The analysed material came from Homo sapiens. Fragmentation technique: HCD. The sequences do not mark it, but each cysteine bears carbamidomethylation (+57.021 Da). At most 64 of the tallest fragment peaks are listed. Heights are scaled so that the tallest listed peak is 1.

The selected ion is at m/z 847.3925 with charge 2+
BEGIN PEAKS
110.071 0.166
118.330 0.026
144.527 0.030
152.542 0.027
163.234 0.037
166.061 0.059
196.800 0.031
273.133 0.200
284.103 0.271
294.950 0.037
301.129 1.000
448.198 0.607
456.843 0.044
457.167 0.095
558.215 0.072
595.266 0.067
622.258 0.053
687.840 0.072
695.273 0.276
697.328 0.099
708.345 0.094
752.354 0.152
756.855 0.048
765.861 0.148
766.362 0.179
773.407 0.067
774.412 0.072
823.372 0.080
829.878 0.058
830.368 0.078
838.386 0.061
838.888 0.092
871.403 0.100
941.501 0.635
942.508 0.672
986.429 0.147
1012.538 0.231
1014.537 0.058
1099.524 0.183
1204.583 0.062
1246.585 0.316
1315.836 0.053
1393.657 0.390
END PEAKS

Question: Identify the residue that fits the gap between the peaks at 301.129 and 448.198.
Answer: Between the peaks lies a gap of 147.069, matching phenylalanine (F), for which the residue mass is 147.068.

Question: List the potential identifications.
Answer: YHFFLYKHTHEGD, probability 0.99

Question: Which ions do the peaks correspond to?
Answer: 110.07 immonium H, 273.13 a_2, 301.13 b_2, 448.20 b_3, 457.17 y_4, 558.22 y_5, 595.27 b_4, 687.84 b_10^2, 695.27 y_6, 697.33 y_11^2, 708.35 b_5, 752.35 b_11^2, 756.86 y_12-H2O^2, 765.86 y_12^2, 766.36 y_12^2 isotope, 823.37 y_7, 838.39 prec-H2O^2, 838.89 prec-NH3^2, 871.40 b_6, 986.43 y_8, 1099.52 y_9, 1246.59 y_10, 1393.66 y_11